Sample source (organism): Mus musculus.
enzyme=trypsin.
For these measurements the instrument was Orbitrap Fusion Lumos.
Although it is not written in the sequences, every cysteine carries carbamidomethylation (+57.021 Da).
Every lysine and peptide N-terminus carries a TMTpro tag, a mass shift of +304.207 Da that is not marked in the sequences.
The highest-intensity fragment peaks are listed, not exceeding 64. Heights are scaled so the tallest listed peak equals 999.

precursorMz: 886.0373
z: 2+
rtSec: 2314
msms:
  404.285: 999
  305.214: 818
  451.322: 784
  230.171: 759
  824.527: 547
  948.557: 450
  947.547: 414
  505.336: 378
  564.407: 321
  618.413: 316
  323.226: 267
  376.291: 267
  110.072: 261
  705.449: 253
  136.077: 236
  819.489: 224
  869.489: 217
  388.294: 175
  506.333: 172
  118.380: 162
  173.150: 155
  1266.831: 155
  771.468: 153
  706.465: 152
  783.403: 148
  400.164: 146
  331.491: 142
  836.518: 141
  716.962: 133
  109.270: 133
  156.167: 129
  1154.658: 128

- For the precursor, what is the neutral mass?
  1770.060 Da, where the mass equals 2 times (m/z − 1.00728).

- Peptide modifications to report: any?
  No, none.

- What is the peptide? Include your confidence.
  VTLSNQPYIK
Posterior probability: 99%

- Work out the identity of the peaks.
  451.322 → y1
564.407 → y2
824.527 → y4
404.285 → b1
505.336 → b2
618.413 → b3
705.449 → b4
819.489 → b5
947.547 → b6
376.291 → a1
136.077 → immonium Y
305.214 → cleaved tag
948.557 → b6 M+1

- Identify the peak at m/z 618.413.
  That's b3 at m/z 618.413, in other words the first 3 residues (VTL), charge 1+.

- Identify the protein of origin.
  Thy-1 membrane glycoprotein (Thy1, P01831), residues 79 to 88.